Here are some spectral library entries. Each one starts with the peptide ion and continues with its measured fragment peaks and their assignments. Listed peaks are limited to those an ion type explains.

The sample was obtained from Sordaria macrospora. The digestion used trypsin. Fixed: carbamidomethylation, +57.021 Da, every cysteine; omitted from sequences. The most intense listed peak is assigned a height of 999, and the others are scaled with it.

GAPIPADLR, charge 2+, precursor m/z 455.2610
86.097, 98 "immonium L/I"
88.040, 12 "immonium D"
101.071, 71 "a2"
129.065, 51 "b2"
158.092, 34 "y1-NH3"
169.097, 13 "internal AP"
175.119, 32 "y1"
183.149, 651 "internal PI-CO"
211.144, 223 "internal PI"
226.118, 194 "b3"
284.124, 41 "internal PAD"
286.164, 215 "y5^2"
288.203, 360 "y2"
311.208, 44 "a4"
339.203, 15 "b4"
391.232, 15 "y7^2"
403.228, 21 "y3"
474.264, 24 "y4"
554.292, 19 "y5-NH3"
571.319, 999 "y5"
684.399, 33 "y6"
781.451, 71 "y7"
P(correct): 99%

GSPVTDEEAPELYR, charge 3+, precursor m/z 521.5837
136.076, 20 "immonium Y"
145.061, 38 "b2"
169.133, 86 "internal PV-CO"
175.119, 52 "y1"
197.128, 47 "internal PV"
199.108, 45 "internal PE-CO"
201.123, 10 "internal VT"
217.081, 23 "internal TD"
224.102, 22 "b3-H2O"
227.102, 51 "internal PE"
241.082, 16 "internal EE-H2O"
242.113, 14 "b3"
245.076, 19 "internal DE"
259.092, 17 "internal EE"
280.165, 23 "internal PVT-H2O"
298.175, 39 "internal PVT"
313.186, 13 "a4"
321.156, 12 "y2-NH3"
330.178, 14 "y5-H2O^2"
338.182, 42 "y2"
341.183, 13 "b4"
346.125, 23 "internal TDE"
374.120, 11 "internal DEE"
413.203, 92 "internal PVTD"
424.218, 12 "b5-H2O"
451.266, 173 "y3"
475.170, 20 "internal TDEE"
542.246, 80 "internal PVTDE"
562.299, 24 "y4-H2O"
580.309, 207 "y4"
659.352, 10 "y5-H2O"
660.335, 21 "y5-NH3"
668.291, 22 "b7-H2O"
671.287, 112 "internal PVTDEE"
677.361, 999 "y5"
686.297, 19 "b7"
748.392, 87 "y6"
797.331, 25 "b8-H2O"
815.338, 25 "b8"
877.436, 28 "y7"
1006.475, 22 "y8"
1121.504, 15 "y9"
1222.564, 42 "y10"
P(correct): 99%

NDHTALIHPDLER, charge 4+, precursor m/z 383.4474
158.092, 11 "y1-NH3"
175.119, 114 "y1"
213.087, 34 "internal PD"
223.155, 47 "internal IH-CO"
251.150, 243 "internal IH"
253.093, 77 "internal DH"
286.149, 19 "y2-H2O"
304.161, 65 "y2"
315.165, 95 "y5^2"
364.235, 63 "internal LIH"
417.245, 181 "y3"
440.238, 65 "y7^2"
455.214, 11 "internal PDLE"
496.779, 25 "y8^2"
532.272, 127 "y4"
611.312, 36 "y5-H2O"
612.297, 26 "y5-NH3"
629.326, 999 "y5"
651.346, 13 "y11^2"
766.382, 245 "y6"
879.466, 10 "y7"
P(correct): 99%